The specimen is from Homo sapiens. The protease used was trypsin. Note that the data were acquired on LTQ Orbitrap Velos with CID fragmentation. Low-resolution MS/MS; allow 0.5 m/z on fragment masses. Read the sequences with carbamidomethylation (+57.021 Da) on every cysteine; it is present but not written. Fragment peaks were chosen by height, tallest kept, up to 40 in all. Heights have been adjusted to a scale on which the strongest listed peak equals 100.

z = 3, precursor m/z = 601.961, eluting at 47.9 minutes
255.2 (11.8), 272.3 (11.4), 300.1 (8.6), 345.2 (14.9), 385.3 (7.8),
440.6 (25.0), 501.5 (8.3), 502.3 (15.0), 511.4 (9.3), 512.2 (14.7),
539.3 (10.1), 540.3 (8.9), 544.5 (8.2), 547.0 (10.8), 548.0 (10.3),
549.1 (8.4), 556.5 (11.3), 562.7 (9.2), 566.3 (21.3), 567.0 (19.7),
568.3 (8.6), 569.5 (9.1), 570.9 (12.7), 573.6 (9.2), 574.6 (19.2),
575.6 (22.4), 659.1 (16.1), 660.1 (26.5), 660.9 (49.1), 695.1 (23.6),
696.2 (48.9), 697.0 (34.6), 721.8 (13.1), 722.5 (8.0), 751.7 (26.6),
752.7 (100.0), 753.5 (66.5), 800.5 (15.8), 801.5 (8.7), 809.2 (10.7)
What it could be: {"WLLAHCGR[Label:13C(6)15N(4)]PQTECR[Label:13C(6)15N(4)]": "99%"}
PTMs: a heavy SILAC label on R8 and a heavy SILAC label on R14 | Intensity explained: 36% | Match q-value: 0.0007 | Organism: Homo sapiens | Precursor neutral mass: 1802.861 Da | Stretches of unproven order: W1-L2, H5-C6, G7-R8, P9-E12, C13-R14
Peak labels:
- 272.3: a2
- 300.1: b2
- 345.2: y2
- 385.3: a3
- 512.2: y8(2+)
- 660.9: y10(2+)
- 696.2: y11(2+)
- 752.7: y12(2+)
- 800.5: y6
- 801.5: y6+i